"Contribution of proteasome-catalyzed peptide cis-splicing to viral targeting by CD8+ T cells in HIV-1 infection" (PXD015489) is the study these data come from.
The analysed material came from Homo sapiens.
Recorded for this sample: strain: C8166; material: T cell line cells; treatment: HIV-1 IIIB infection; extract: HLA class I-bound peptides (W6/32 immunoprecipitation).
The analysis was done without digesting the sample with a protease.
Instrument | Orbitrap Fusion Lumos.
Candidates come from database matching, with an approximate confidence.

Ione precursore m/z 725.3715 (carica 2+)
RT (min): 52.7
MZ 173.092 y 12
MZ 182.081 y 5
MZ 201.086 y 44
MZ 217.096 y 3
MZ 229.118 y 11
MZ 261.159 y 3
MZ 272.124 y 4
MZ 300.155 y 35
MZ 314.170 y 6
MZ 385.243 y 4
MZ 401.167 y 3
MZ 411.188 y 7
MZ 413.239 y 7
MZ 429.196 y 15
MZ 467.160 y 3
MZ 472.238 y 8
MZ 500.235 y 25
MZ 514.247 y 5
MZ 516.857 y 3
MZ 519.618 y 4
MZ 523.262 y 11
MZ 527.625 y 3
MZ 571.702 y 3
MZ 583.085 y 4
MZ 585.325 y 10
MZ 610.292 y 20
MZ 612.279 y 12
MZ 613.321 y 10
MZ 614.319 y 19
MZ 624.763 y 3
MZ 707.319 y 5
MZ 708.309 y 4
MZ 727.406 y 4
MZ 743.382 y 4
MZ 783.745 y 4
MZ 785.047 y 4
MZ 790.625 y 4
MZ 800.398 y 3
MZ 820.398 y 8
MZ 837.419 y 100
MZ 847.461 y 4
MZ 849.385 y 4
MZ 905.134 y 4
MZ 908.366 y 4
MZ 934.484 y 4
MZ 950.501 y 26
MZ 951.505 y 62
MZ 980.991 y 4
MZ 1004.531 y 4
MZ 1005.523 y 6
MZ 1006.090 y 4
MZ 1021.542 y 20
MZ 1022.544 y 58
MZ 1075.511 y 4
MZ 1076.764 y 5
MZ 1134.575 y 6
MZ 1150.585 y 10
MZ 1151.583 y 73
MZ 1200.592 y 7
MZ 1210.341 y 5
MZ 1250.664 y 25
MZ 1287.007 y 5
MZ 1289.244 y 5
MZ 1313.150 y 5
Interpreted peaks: 182.081: y1 +Y | 523.262: y5 | 610.292: y6 +S | 837.419: y8 +LN | 950.501: y9 +I | 1021.542: y10 +A | 1150.585: y11 +E | 201.086: b2 +AE | 300.155: b3 +V | 429.196: b4 +E | 500.235: b5 +A | 613.321: b6 +I | 820.398: y8-NH3 | 411.188: b4-H2O | 173.092: a2 | 472.238: a5 | 585.325: a6 | 229.118: int(EV) | 314.170: int(EAI) | 413.239: int(VEAI)
ID: AEVEAILNSGARGY
Estimated probability: 99%
Modifications: none
Share of listed intensity explained: 49%
Species: Homo sapiens
Neutral mass: 1448.728 Da
Order not fixed by the main ion series: A1-E2, L7-N8, G10-G13